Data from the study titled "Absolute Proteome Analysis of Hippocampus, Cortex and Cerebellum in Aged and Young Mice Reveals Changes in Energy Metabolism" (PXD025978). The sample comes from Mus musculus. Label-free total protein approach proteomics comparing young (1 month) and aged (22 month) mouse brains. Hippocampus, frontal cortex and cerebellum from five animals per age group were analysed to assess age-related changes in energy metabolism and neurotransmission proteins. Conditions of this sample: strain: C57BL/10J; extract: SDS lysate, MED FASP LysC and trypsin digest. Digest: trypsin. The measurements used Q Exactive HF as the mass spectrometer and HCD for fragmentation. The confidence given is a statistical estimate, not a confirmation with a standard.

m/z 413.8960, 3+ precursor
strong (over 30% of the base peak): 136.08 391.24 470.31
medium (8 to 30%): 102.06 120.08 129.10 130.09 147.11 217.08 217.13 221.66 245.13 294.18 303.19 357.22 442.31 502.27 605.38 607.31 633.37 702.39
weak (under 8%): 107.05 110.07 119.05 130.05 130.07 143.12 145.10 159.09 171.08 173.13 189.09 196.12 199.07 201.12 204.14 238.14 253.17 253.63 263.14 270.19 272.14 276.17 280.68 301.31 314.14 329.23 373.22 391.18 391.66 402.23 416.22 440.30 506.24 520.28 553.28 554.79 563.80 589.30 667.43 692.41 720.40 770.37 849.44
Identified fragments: {"102.06": "imm(E)", "120.08": "imm(F)", "129.10": "y1-H2O", "130.09": "y1-NH3", "136.08": "imm(Y)", "147.11": "y1", "173.13": "internal SL-CO", "189.09": "internal SE-CO", "196.12": "y3 2+", "199.07": "internal SE-H2O", "201.12": "internal SL", "217.08": "internal SE", "217.13": "internal PF-CO", "245.13": "internal PF", "253.17": "b2-NH3", "270.19": "b2", "276.17": "y2-H2O", "294.18": "y2", "314.14": "internal SEP", "329.23": "a3", "357.22": "b3", "373.22": "y3-H2O", "391.24": "y3", "416.22": "b7-H2O 2+", "442.31": "a4", "470.31": "b4", "502.27": "y4-H2O", "520.28": "y4", "554.79": "y9-H2O 2+", "563.80": "y9 2+", "589.30": "y5-H2O", "605.38": "a5", "607.31": "y5", "633.37": "b5", "692.41": "a6", "702.39": "b6-H2O", "720.40": "b6", "770.37": "y6", "849.44": "b7"}
Call: IRSLYSEPFK - 99%
Modified residues: none
Share of listed intensity explained: 84%
Backbone bonds with an ion: 9 of 9
Source protein: Microtubule-associated protein 6 (Map6, Q7TSJ2)
Measured neutral mass: 1238.666 Da
Residues whose order the peaks leave open: none